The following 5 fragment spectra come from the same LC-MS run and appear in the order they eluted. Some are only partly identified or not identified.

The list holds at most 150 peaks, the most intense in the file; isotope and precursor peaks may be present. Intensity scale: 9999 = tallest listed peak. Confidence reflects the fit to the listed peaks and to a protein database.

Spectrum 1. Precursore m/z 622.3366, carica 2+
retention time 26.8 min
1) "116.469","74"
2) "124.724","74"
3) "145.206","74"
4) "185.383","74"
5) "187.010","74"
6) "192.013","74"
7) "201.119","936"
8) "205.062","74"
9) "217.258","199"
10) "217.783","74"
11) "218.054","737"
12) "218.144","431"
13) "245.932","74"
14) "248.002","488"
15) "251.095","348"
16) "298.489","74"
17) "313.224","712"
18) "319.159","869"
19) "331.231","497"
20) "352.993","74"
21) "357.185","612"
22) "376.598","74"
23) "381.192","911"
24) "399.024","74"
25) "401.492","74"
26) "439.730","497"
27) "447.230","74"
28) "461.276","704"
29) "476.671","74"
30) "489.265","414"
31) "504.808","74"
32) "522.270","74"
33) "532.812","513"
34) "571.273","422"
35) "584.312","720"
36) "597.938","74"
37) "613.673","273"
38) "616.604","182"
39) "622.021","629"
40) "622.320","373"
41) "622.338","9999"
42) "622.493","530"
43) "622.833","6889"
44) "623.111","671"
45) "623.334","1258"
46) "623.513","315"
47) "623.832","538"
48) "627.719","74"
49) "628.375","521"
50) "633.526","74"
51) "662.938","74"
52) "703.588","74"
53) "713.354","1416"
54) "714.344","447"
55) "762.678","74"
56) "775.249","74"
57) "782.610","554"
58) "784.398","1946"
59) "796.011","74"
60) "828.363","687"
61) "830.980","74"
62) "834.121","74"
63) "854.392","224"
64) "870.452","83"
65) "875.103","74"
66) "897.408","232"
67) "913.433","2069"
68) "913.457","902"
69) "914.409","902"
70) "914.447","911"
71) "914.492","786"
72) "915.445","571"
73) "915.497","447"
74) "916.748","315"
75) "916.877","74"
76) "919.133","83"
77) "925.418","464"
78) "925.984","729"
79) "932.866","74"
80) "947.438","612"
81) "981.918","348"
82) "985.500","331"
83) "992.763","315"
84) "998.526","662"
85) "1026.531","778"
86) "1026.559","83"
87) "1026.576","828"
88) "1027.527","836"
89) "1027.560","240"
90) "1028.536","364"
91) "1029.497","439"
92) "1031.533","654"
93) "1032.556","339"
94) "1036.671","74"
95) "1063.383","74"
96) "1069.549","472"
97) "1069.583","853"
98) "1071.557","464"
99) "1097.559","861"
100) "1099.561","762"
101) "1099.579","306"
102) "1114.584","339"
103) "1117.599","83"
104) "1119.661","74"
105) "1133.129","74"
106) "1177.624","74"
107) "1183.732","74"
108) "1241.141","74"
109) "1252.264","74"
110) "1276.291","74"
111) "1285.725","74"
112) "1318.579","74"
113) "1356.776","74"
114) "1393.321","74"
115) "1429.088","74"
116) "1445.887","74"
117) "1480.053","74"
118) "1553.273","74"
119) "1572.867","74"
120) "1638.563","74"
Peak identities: no ion series assigned
Call: unidentified

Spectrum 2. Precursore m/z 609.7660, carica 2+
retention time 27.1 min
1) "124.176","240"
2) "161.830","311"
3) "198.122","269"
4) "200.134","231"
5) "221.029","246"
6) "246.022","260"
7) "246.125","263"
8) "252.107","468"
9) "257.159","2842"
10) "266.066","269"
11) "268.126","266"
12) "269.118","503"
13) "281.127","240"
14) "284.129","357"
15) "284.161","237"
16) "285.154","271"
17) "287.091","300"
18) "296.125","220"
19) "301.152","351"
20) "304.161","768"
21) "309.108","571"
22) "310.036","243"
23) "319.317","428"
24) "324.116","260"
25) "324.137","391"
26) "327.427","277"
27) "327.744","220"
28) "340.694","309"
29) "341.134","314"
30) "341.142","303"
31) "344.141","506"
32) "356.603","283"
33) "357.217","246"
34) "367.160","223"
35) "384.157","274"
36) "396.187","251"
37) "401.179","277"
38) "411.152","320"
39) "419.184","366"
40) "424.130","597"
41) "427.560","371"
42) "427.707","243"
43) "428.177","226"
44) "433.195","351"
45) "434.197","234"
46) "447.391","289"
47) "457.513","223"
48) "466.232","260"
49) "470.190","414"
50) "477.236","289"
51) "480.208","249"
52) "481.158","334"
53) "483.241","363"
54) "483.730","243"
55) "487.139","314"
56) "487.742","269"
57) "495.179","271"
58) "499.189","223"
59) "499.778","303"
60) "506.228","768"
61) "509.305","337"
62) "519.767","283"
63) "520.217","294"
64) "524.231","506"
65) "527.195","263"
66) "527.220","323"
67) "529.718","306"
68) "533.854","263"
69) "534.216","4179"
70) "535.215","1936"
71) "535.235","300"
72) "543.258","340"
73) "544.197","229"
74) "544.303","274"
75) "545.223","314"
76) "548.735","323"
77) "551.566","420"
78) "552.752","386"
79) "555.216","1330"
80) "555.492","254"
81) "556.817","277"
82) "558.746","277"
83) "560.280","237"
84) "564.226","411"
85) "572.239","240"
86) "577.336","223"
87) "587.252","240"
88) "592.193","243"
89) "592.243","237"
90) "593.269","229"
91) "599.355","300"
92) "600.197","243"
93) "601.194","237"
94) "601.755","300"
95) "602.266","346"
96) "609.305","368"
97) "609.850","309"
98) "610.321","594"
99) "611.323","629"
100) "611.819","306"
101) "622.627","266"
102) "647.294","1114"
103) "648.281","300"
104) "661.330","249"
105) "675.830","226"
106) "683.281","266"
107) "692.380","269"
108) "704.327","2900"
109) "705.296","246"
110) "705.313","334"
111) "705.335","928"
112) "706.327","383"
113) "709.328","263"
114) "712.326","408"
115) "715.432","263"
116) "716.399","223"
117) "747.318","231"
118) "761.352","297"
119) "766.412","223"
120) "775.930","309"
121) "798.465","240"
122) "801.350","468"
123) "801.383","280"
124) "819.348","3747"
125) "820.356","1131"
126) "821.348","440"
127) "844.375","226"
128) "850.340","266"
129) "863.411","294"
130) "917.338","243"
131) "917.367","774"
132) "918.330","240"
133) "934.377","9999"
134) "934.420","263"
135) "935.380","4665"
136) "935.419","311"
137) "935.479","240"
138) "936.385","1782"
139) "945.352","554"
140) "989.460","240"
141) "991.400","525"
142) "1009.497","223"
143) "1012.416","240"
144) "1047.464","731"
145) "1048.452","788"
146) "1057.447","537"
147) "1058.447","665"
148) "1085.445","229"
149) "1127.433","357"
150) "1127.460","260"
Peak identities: no ion series assigned
Call: unidentified

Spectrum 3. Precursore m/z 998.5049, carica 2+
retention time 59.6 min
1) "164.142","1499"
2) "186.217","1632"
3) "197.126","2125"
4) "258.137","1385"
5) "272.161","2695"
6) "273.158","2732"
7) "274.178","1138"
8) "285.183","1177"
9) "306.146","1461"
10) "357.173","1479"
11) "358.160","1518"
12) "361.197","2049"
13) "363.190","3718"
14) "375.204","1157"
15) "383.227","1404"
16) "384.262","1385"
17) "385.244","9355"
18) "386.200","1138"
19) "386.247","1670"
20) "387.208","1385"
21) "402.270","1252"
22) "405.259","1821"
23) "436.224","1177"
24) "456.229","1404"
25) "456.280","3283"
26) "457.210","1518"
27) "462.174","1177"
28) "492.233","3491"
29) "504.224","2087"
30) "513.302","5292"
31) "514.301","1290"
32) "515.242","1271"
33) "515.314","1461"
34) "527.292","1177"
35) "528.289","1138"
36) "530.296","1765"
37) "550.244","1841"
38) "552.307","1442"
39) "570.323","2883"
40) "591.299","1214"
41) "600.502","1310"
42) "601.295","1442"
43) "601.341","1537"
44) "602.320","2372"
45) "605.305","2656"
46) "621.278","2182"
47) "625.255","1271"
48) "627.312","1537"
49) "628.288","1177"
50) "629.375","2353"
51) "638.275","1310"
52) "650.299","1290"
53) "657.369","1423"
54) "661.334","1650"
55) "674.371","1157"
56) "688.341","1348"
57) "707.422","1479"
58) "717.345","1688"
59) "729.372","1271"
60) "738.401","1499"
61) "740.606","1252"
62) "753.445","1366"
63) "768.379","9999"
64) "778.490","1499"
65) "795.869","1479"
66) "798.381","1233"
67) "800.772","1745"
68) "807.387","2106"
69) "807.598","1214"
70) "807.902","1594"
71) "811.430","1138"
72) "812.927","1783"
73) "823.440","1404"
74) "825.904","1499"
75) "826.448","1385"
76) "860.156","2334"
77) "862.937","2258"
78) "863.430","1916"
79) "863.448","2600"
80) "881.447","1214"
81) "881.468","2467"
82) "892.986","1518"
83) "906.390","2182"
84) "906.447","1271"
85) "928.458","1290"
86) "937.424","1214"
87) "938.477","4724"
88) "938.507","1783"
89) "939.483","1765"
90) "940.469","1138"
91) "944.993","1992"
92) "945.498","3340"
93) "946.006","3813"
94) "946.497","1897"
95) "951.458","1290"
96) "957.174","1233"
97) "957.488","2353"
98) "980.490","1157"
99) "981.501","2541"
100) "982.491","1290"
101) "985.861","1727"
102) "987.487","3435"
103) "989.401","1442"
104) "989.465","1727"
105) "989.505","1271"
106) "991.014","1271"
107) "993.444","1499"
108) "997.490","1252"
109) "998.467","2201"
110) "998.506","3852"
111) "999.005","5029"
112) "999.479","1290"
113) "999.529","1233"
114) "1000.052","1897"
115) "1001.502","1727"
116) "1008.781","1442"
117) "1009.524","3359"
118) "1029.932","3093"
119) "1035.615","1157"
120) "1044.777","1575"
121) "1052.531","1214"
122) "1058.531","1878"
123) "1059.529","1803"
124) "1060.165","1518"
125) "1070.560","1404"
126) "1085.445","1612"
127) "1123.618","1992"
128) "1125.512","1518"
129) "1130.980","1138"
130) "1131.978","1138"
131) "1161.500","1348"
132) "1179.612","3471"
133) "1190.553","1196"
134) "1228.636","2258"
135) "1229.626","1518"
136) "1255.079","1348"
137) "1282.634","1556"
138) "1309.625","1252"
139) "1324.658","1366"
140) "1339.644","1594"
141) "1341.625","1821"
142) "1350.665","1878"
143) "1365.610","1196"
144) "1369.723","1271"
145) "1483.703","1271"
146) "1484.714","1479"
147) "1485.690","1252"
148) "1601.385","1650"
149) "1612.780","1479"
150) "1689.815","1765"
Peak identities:
- b2, 272.16
- int LED, 358.16
- y3, 363.19
- b3, 385.24
- b3 iso1, 386.25
- y4, 492.23
- b4, 513.30
- b4 iso1, 514.30
- b5-H2O, 552.31
- b5, 570.32
- y5, 605.31
- b6, 657.37
- y12-H2O++, 661.33
- y6, 768.38
- y16++, 862.94
- y7-H2O, 863.45
- y7, 881.47
- y8, 938.48
- y8 iso1, 939.48
- b9, 987.49
- precursor-H2O++, 989.51
- precursor++, 998.51
- precursor++ iso1, 999.01
- y9, 1009.52
- b10, 1058.53
- b10 iso1, 1059.53
- b12, 1228.64
- y11, 1282.63
- y12, 1339.64
- y14, 1483.70
- y14 iso1, 1484.71
Call: (cam)-TLLQGSGC(cam)LAGIYLEDTK
ID confidence: more likely than not, 75%
Not ruled out: -

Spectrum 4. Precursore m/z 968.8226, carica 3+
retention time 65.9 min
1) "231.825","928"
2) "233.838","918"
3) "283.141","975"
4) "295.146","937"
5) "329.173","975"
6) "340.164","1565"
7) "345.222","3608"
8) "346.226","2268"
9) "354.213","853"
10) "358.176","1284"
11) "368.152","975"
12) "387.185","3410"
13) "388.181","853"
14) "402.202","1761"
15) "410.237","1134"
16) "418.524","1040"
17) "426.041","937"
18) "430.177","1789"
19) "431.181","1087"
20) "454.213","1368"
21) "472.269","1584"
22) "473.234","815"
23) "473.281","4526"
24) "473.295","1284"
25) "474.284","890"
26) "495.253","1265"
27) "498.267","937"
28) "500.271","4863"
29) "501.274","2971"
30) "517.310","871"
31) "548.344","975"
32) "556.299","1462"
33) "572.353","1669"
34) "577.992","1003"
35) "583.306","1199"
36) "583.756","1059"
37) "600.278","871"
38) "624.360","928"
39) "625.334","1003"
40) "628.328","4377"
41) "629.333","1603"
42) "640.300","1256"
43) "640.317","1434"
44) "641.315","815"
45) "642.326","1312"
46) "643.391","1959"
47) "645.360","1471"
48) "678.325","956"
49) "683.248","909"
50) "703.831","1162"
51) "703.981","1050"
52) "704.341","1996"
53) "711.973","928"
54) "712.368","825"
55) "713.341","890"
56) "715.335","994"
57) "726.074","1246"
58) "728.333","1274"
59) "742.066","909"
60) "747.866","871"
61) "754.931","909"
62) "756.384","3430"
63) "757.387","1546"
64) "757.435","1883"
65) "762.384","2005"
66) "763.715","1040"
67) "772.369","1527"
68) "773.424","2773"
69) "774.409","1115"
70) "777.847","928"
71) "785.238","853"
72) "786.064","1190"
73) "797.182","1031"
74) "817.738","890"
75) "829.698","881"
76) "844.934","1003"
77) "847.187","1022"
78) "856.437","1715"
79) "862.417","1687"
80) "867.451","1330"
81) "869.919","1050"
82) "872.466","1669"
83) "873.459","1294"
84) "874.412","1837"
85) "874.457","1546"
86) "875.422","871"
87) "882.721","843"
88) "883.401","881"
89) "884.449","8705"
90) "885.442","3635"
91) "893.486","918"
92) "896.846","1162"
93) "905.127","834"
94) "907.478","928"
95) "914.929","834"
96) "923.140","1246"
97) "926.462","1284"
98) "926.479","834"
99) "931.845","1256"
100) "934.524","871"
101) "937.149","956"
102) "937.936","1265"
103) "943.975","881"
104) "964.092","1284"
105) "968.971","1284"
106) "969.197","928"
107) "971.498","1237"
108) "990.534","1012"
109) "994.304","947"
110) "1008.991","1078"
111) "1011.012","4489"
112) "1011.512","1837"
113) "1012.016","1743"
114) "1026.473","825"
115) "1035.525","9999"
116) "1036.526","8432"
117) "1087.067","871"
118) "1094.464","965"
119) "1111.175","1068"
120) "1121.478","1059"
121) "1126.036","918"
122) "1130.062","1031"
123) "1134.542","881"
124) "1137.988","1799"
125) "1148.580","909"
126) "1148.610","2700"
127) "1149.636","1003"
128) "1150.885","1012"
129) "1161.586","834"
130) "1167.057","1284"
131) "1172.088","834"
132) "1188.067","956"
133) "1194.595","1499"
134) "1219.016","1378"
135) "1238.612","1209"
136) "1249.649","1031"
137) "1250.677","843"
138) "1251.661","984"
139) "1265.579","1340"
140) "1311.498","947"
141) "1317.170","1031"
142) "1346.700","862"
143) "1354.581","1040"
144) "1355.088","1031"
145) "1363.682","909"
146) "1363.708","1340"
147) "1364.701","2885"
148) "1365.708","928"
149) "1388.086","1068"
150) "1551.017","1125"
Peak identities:
- y3, 345.22
- b3, 387.19
- int TSVN, 402.20
- y4, 473.28
- y4 iso1, 474.28
- int LQQQ, 498.27
- b4, 500.27
- b4 iso1, 501.27
- y5, 572.35
- y11++, 625.33
- b5, 628.33
- b5 iso1, 629.33
- y6, 643.39
- b6, 756.38
- b6 iso1, 757.39
- y7, 757.44
- y8, 872.47
- b7, 884.45
- y18++, 1011.01
- y18++ iso1, 1011.51
- y18++ iso2, 1012.02
- y9, 1035.53
- y9 iso1, 1036.53
- y20-H2O++, 1130.06
- y10, 1148.61
- y21-NH3++, 1194.60
- y11, 1249.65
- y12, 1363.71
Call: (cam)-VTELQQQPLC(cam)TSVNTIYDNAVQGLR
ID confidence: more likely than not, 75%
Not ruled out: -

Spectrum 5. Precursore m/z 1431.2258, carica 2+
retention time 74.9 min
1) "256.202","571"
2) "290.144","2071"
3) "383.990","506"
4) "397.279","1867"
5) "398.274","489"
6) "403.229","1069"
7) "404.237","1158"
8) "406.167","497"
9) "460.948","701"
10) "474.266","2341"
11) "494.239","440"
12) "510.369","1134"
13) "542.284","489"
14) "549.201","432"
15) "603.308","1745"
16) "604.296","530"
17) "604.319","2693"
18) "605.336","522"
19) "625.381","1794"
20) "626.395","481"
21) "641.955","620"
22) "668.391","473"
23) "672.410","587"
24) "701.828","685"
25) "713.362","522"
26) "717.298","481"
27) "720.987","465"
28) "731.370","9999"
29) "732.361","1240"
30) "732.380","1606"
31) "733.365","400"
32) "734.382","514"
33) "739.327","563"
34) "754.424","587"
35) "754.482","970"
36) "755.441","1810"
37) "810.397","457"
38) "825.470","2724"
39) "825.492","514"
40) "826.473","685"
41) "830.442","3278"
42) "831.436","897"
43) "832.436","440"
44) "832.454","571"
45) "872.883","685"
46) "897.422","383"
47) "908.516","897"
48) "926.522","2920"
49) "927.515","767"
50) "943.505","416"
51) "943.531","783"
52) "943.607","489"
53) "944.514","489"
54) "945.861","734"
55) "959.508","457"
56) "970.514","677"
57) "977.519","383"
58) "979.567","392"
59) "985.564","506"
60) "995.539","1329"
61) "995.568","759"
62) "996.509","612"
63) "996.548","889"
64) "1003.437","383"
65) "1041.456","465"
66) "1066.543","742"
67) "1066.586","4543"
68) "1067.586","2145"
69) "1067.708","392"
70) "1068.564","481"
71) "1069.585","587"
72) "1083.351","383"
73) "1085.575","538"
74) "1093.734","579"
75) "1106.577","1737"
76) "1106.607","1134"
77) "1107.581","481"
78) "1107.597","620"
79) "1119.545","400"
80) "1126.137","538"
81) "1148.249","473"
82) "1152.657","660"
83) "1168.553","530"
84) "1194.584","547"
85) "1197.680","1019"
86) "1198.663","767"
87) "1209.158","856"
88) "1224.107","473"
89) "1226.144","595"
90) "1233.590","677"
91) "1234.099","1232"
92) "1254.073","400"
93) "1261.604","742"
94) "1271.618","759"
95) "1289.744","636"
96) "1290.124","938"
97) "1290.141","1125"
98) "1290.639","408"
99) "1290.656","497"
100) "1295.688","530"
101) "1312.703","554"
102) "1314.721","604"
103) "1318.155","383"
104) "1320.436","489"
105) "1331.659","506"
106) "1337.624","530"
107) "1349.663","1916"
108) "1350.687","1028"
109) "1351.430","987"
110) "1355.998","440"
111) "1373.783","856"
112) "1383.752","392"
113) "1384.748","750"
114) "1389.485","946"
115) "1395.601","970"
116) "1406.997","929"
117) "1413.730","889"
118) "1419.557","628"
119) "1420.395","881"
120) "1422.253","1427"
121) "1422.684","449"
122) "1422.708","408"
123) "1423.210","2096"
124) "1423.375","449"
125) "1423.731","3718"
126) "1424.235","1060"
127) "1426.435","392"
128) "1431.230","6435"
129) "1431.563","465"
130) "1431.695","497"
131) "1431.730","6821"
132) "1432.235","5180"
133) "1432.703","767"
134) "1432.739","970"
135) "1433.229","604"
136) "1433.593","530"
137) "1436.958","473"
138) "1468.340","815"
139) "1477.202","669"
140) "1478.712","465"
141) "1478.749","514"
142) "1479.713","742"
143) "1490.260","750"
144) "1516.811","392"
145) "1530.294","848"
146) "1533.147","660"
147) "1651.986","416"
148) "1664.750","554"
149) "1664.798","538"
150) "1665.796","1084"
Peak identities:
- a2, 256.20
- y2, 290.14
- b3, 397.28
- y3, 403.23
- y4, 474.27
- b4, 510.37
- y5, 603.31
- b5, 625.38
- y6-H2O, 713.36
- y6, 731.37
- b6, 754.42
- b7, 825.47
- b7 iso1, 826.47
- y7, 830.44
- b8-H2O, 908.52
- b8, 926.52
- y8, 943.53
- b9-H2O, 995.54
- b9-H2O iso1, 996.55
- b10-H2O, 1066.59
- b10-H2O iso1, 1067.59
- y9, 1106.58
- y9 iso1, 1107.58
- b11, 1197.68
- b12, 1312.70
- y11-H2O, 1331.66
- y11, 1349.66
- b13, 1383.75
- precursor-NH3++, 1422.71
- precursor++, 1431.23
- precursor++ iso1, 1431.73
- precursor++ iso2, 1432.24
- precursor++ iso3, 1432.74
- y12, 1478.71
- y12 iso1, 1479.71
- y14, 1664.80
Call: (cam)-ILLLDEATSALDAENEYLVQEALDR
ID confidence: more likely than not, 75%
Not ruled out: -

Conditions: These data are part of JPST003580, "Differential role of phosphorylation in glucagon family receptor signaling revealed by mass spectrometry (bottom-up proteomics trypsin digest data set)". Derived from Homo sapiens. Sample conditions: strain: FreeStyle 293-F; material: cells; treatment: biotinylated GCGR agonist; dose: 1 µM; time: 10 min. Proteins were proteolysed with trypsin.